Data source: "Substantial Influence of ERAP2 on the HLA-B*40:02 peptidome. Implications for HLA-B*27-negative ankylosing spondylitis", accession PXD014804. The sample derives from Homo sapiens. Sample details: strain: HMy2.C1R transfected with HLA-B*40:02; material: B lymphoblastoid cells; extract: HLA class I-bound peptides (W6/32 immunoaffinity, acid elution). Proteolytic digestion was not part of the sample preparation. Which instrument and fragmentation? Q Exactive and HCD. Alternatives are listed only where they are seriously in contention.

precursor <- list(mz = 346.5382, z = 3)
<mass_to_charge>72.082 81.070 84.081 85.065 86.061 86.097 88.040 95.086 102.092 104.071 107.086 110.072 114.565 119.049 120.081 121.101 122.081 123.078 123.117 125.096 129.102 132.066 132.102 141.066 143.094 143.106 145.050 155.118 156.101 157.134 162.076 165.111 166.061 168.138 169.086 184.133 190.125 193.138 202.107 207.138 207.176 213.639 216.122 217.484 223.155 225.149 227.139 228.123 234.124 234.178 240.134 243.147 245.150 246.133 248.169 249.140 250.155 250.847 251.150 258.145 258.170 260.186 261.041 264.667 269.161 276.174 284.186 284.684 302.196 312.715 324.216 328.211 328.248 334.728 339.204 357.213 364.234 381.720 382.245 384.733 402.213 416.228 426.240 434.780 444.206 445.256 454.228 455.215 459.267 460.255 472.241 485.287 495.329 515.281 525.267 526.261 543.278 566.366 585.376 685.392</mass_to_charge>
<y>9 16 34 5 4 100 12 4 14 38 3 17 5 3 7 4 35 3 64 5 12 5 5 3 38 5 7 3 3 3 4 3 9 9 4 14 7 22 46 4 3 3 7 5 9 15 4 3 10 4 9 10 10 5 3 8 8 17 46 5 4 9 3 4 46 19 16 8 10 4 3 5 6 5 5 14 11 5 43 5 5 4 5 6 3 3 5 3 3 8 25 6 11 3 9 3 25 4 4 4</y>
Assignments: imm. V at 72.082, imm. K-NH3 at 84.081, imm. L/I at 86.097, imm. D at 88.040, imm. H at 110.072, y1 at 132.102, b2-H2O at 240.134, y4²⁺ at 248.169, y2-H2O at 251.150, b2 at 258.145, y2 at 269.161, b3-H2O at 339.204, b3 at 357.213, y3-H2O at 364.234, y3 at 382.245, b4-H2O at 454.228, b4-NH3 at 455.215, b4 at 472.241, y4 at 495.329, a5 at 515.281, b5-H2O at 525.267, b5 at 543.278, y5 at 566.366
Best match: KEVDALLHL (99%)
PTMs: none | Error: +1.0 ppm | Explained intensity: 39% | Bonds covered: 7 of 8 | Source protein: Kinesin-like protein KIFC1 (KIFC1, Q9BW19) | Position in protein: 511-519 | Protein's organism: Homo sapiens | Neutral mass: 1036.593 Da | Residues whose order the peaks leave open: K1-E2